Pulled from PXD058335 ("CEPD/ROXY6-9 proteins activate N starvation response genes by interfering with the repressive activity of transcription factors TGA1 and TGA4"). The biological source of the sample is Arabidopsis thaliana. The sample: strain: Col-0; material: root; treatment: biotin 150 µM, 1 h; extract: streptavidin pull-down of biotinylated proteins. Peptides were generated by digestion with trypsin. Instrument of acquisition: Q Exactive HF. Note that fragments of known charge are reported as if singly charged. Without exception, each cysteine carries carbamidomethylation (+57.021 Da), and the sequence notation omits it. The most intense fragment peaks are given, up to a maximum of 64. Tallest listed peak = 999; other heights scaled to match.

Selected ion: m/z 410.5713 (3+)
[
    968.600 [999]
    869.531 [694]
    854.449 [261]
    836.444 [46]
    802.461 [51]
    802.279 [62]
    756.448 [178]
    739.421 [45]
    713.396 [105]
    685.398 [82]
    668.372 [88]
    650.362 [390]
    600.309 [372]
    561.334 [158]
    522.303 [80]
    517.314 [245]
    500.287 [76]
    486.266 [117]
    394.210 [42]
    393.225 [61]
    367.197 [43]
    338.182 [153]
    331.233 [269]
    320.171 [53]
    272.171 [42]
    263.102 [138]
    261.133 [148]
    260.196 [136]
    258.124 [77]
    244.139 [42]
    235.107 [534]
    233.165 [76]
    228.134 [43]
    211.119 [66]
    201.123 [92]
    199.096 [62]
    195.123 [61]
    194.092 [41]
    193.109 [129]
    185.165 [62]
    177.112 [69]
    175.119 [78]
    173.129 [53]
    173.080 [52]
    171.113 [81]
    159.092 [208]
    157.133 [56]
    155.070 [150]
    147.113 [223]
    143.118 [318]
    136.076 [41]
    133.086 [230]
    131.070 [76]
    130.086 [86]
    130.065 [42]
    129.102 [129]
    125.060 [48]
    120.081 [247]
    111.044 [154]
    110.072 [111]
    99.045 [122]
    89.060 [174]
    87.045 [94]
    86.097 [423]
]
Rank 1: SRLENLWALK (0.99)
Mods: none
Mass error: -0.6 ppm
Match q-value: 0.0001
Neutral mass: 1228.692 Da
Fragment assignments:
* 147.113 = y1
* 260.196 = y2
* 331.233 = y3
* 517.314 = y4
* 244.139 = b2
* 486.266 = b4
* 600.309 = b5
* 713.396 = b6
* 129.102 = y1-H2O
* 130.086 = y1-NH3
* 500.287 = y4-NH3
* 685.398 = a6
* 86.097 = imm(L/I)
* 159.092 = imm(W)